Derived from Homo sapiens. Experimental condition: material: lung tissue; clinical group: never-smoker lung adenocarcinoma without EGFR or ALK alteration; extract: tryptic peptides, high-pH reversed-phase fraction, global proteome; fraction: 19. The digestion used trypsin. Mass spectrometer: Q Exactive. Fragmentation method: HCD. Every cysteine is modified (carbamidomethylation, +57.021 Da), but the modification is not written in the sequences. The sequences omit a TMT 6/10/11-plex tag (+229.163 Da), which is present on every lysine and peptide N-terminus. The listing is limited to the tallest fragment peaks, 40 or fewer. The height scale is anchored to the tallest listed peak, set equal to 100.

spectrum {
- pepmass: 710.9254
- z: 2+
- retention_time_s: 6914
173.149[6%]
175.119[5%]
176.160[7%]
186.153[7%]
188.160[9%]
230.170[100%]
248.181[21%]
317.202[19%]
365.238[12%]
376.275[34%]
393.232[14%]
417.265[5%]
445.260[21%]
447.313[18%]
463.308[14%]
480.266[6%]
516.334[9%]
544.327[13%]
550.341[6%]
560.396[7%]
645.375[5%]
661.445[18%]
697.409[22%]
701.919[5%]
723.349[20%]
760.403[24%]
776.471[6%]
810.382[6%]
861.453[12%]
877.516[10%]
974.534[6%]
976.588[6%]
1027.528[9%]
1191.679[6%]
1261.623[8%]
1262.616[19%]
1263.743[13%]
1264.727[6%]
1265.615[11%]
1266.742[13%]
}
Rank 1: SQVTDTLAK, probability 99%
Molecular formula: C56[13C]8H111N13[15N]2O20
Calculated mass: 1419.8339 Da
Precursor error: +1.7 ppm
Protein match: Cytochrome b5 reductase 4 (CYB5R4, Q7L1T6)
Residues: 154-162
Organism: Homo sapiens
Observed mass: 1419.836 Da
Stretches of unproven order: none
Labelled peaks:
* 230.170 = intact tag
* 376.275 = y1
* 760.403 = b5
* 445.260 = b2
* 317.202 = b1
* 447.313 = y2
* 661.445 = y4
* 544.327 = b3
* 861.453 = b6
* 877.516 = y6
* 516.334 = a3
* 560.396 = y3
* 974.534 = b7
* 976.588 = y7
* 776.471 = y5
* 701.919 = precursor-H2O^2
* 645.375 = b4
* 417.265 = a2